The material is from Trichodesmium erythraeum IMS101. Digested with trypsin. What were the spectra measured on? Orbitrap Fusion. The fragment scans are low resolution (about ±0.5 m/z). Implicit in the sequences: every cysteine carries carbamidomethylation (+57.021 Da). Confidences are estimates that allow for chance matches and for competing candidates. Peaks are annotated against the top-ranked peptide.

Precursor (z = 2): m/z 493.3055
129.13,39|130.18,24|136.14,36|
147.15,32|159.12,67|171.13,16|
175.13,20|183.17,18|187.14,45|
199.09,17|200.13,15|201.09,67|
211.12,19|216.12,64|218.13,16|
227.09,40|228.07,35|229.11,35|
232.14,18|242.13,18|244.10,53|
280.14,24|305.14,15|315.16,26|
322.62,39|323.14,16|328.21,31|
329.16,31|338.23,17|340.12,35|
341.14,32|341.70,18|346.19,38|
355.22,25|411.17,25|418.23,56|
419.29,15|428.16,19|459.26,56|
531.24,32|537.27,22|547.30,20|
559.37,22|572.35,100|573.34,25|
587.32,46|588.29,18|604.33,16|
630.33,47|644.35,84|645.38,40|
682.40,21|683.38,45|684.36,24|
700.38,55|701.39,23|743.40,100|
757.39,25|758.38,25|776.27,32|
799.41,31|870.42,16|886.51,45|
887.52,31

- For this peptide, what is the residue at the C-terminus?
  Lysine [K].

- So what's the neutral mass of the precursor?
  That works out to 984.596 Da: (m/z − 1.00728) × 2.

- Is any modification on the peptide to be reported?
  None to report.

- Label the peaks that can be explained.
  y5 572.35, a2 159.12, y4 459.26, y6 700.38, y8 886.51, b2 187.14, y3 346.19, y1 147.15, y8 13C 887.52, y3-H2O 328.21, y7 799.41, y5 13C 573.34, y6 13C 701.39, y6-H2O 682.40, y2 218.13

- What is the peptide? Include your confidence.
  VSVQLIQAK - 0.99

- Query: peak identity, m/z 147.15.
  m/z 147.15, ion y1, the last residue (K), charge 1+.

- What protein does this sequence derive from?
  MobA-like NTP transferase domain-containing protein (Tery_3106, Q10ZT5), residues 74 to 82.